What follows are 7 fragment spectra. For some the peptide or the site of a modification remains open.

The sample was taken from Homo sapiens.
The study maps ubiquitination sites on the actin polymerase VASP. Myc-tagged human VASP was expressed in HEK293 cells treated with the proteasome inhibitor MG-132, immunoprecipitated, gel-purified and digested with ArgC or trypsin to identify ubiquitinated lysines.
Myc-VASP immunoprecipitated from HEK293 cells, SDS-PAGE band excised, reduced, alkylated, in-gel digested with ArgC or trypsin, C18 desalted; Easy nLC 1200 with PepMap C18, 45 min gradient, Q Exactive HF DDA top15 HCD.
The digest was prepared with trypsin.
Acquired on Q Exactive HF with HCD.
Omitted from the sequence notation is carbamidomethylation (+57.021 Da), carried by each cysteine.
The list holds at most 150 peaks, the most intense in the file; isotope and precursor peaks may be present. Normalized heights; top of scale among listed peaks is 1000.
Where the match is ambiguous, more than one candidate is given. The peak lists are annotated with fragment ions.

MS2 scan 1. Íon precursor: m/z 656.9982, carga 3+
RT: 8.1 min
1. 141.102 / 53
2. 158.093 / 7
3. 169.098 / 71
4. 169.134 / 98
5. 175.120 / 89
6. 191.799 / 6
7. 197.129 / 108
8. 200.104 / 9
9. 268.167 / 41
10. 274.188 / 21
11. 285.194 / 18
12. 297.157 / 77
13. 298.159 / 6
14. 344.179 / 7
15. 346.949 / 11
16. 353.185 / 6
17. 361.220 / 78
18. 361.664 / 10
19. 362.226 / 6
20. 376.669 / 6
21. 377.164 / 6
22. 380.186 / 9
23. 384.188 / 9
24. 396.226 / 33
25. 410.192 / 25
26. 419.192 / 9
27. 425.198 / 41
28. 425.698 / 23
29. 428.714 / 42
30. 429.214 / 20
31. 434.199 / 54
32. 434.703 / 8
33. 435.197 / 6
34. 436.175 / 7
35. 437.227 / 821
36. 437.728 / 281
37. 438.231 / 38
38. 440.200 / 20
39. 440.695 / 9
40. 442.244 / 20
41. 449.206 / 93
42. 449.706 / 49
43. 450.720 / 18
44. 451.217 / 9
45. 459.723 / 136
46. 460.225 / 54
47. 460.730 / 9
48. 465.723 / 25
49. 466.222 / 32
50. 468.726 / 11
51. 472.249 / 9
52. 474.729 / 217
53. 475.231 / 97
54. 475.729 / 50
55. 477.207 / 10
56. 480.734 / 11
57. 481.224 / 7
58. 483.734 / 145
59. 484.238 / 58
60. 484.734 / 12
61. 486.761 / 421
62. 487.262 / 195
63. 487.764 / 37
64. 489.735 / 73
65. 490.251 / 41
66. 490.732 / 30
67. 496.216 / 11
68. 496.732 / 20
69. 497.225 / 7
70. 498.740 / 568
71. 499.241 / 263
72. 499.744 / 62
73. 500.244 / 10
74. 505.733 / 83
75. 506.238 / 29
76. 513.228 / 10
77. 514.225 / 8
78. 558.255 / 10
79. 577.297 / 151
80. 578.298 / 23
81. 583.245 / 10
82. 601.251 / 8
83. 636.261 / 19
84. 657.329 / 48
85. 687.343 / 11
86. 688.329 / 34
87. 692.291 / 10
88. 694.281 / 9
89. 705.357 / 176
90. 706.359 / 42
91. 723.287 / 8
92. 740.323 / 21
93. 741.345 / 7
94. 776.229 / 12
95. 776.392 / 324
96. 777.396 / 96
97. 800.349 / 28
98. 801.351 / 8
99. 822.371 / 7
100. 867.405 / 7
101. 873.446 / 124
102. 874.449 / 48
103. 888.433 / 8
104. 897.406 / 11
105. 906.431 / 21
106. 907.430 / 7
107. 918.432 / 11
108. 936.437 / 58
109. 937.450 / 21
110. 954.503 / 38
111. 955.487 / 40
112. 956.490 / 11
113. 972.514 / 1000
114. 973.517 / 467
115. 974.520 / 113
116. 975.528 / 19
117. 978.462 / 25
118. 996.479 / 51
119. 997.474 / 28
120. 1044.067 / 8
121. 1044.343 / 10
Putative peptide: no confident match

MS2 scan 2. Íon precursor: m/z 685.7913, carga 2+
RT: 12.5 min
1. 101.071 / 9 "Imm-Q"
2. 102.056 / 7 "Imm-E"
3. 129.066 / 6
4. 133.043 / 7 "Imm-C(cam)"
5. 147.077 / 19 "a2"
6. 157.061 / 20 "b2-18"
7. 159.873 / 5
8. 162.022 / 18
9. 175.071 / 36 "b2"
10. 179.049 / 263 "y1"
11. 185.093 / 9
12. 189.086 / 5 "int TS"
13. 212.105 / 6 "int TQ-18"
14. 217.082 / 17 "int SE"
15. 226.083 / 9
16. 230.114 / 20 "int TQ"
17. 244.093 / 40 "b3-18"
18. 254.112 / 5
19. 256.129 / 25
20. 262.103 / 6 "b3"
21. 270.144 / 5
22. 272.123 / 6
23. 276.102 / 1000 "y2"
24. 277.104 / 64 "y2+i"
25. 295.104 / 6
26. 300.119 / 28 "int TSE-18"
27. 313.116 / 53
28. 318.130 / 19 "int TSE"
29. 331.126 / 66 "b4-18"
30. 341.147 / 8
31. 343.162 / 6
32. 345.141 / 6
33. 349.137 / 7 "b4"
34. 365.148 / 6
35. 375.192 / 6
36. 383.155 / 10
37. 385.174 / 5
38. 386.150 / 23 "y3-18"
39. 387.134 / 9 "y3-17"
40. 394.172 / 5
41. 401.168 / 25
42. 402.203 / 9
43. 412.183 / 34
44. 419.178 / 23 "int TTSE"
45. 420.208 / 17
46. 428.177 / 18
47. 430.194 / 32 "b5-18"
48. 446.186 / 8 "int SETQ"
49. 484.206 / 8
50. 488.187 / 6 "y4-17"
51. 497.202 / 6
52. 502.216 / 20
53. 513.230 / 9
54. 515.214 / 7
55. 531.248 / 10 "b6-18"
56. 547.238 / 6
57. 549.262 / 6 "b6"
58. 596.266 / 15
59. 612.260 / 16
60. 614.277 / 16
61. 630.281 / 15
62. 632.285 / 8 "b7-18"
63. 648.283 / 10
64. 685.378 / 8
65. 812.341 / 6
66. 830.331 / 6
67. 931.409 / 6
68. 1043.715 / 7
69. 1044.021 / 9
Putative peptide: SSSSVTTSETQPC
Match confidence: medium, 80%

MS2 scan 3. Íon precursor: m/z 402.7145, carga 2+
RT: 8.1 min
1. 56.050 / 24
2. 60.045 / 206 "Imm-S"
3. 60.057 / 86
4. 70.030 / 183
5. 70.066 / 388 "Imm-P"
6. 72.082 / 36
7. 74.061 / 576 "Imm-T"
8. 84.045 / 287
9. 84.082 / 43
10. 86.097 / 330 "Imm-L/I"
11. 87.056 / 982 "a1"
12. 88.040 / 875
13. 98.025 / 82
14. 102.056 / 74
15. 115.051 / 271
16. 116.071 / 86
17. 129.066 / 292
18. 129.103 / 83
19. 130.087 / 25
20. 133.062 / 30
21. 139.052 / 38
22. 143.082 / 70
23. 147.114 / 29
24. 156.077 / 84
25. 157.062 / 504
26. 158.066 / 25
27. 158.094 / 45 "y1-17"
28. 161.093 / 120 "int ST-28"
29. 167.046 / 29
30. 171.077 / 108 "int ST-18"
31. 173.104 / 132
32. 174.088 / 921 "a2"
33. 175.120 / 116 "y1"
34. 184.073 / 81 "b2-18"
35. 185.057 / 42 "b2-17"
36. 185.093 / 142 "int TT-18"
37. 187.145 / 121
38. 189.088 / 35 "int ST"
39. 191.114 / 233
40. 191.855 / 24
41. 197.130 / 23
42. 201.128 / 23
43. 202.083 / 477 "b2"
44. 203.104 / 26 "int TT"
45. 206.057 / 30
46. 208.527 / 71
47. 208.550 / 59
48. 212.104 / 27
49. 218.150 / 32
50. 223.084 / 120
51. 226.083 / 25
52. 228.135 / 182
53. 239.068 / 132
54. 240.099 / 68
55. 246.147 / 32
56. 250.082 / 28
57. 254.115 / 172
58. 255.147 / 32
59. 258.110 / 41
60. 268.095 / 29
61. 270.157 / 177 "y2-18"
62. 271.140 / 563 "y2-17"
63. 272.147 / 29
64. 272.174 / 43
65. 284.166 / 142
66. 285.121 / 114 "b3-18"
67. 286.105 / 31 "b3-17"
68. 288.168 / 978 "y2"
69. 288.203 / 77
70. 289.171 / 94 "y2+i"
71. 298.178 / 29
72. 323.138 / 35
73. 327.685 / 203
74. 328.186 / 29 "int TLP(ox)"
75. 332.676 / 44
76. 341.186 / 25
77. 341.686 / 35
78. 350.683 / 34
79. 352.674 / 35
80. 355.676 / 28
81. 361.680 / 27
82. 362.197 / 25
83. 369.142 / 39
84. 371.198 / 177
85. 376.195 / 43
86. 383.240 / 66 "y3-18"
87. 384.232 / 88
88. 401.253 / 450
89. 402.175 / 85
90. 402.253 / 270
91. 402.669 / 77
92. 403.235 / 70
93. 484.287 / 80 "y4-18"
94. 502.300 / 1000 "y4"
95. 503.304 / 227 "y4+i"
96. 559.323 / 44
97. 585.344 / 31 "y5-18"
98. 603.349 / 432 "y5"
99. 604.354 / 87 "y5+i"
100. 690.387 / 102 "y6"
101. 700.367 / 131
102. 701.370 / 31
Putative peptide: NSTTLP(ox)R
Match confidence: medium, 75%

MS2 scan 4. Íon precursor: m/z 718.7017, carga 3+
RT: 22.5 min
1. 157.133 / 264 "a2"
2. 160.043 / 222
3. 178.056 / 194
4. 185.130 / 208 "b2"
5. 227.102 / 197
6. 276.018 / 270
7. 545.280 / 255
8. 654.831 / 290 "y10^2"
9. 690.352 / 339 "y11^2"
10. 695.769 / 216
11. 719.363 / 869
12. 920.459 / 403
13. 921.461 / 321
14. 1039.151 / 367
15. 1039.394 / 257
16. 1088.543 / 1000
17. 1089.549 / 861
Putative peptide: LAQGEYIAPEKIENIYM(ox)R
Match confidence: very low, 30%
Other candidates: LAQGEYIAP(ox)EKIENIYMR - very low, 10%
Too few site-determining ions to place the modification firmly.

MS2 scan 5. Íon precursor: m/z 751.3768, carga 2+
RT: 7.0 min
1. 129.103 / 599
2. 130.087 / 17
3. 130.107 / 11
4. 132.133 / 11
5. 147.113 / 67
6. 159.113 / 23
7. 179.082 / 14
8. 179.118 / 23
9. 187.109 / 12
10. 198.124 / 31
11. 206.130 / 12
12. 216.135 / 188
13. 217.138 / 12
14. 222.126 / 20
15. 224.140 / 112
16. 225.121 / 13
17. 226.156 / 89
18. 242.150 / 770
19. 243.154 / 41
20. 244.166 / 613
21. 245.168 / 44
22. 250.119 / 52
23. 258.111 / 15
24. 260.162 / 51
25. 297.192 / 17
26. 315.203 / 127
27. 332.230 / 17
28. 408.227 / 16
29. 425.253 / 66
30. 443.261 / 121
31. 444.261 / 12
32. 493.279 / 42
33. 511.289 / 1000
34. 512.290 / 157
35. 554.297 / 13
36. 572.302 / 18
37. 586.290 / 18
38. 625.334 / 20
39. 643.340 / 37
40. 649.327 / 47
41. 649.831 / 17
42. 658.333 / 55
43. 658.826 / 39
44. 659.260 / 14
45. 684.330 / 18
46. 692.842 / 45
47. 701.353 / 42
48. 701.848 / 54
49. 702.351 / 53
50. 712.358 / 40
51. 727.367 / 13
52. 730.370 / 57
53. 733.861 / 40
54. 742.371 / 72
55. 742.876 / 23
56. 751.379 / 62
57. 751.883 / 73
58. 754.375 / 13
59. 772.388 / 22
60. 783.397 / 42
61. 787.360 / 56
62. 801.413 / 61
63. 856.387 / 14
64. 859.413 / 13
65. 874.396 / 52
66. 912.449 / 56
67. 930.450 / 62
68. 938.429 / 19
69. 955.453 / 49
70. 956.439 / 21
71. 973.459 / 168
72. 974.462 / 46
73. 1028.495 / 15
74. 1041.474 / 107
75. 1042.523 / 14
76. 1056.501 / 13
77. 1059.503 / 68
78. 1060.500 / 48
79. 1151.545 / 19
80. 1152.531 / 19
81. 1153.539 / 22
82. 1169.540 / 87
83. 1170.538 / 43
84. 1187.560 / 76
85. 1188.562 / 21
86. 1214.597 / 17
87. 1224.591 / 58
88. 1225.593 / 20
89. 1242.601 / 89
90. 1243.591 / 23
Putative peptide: unassigned

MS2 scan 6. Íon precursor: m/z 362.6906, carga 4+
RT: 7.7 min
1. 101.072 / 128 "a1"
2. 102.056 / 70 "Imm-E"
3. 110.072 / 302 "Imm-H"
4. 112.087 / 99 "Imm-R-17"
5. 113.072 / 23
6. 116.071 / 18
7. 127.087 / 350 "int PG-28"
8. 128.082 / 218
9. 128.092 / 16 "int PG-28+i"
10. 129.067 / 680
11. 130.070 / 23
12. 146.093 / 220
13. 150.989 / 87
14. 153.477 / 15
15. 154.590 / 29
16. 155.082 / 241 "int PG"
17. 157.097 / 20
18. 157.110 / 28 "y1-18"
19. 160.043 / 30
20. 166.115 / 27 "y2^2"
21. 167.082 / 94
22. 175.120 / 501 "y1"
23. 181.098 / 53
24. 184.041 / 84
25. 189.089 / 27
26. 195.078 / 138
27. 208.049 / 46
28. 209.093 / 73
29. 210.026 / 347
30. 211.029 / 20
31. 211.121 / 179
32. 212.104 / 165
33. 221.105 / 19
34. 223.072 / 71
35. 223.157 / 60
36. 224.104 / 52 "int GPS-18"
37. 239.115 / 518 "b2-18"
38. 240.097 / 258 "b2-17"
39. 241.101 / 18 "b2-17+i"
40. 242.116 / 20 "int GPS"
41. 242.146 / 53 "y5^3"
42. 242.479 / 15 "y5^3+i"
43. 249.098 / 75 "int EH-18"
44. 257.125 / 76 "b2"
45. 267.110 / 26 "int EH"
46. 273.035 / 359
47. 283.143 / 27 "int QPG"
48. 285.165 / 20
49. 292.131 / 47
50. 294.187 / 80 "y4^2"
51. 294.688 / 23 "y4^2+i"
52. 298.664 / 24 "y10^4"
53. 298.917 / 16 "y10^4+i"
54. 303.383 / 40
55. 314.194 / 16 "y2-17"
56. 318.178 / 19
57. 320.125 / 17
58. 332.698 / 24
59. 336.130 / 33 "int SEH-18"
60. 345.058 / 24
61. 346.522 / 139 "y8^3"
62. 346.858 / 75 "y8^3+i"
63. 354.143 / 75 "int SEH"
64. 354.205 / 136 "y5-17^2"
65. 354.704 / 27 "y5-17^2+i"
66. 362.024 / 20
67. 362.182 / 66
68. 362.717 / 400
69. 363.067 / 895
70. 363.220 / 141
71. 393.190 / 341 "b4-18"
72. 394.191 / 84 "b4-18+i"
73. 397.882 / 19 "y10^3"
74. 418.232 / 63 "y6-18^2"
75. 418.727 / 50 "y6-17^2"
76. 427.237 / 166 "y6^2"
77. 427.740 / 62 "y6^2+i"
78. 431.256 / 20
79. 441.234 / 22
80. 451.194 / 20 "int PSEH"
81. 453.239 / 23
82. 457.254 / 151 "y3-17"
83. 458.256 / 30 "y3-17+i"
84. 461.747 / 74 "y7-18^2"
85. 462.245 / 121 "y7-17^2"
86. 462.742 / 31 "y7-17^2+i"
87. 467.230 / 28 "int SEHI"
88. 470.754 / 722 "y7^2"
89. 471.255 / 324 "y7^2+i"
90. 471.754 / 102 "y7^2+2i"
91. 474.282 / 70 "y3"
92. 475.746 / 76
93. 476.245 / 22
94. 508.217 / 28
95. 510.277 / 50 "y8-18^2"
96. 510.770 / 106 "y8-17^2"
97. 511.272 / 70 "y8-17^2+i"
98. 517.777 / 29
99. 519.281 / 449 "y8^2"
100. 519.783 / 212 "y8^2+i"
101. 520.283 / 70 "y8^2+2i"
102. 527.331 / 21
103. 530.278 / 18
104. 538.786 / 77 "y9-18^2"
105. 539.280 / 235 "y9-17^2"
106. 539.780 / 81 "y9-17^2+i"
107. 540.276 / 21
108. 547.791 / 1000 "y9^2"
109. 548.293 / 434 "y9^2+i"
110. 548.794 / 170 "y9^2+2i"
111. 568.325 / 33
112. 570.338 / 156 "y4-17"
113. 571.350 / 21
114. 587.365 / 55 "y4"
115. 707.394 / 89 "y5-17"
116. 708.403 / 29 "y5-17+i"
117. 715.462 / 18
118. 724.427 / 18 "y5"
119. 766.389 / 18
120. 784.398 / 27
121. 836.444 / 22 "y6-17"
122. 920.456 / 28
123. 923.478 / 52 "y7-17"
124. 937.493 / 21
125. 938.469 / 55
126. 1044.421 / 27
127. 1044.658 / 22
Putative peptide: QQPGPSEHIE(me)RR
Match confidence: fairly high, 90%

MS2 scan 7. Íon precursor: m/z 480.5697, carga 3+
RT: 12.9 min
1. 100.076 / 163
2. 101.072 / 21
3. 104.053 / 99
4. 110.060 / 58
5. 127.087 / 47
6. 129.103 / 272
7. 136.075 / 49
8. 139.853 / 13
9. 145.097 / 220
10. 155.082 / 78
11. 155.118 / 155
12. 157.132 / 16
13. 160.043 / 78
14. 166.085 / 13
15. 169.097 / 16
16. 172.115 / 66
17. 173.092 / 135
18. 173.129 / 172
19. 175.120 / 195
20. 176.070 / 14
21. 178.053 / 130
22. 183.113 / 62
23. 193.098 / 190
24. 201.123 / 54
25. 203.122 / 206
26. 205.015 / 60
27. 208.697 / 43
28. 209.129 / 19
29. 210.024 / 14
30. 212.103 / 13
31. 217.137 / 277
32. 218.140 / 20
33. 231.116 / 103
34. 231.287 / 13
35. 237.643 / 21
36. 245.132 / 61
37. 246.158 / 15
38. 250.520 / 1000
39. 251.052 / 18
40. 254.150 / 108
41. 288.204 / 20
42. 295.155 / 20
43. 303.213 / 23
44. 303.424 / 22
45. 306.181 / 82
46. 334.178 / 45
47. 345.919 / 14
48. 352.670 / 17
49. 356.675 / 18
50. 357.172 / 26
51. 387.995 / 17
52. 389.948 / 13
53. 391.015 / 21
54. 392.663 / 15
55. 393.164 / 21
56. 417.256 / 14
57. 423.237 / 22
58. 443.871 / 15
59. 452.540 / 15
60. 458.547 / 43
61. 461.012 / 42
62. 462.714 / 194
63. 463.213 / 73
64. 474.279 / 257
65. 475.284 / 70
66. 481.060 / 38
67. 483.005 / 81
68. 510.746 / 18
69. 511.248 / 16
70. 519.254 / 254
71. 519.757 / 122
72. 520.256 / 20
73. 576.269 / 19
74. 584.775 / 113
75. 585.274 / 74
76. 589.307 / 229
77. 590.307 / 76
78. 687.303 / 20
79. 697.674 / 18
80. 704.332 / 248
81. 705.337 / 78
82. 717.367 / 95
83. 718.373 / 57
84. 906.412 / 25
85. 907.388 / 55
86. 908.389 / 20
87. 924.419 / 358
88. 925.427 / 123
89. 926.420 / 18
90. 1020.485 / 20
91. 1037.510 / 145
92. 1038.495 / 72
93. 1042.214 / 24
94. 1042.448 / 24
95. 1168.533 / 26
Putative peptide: not identified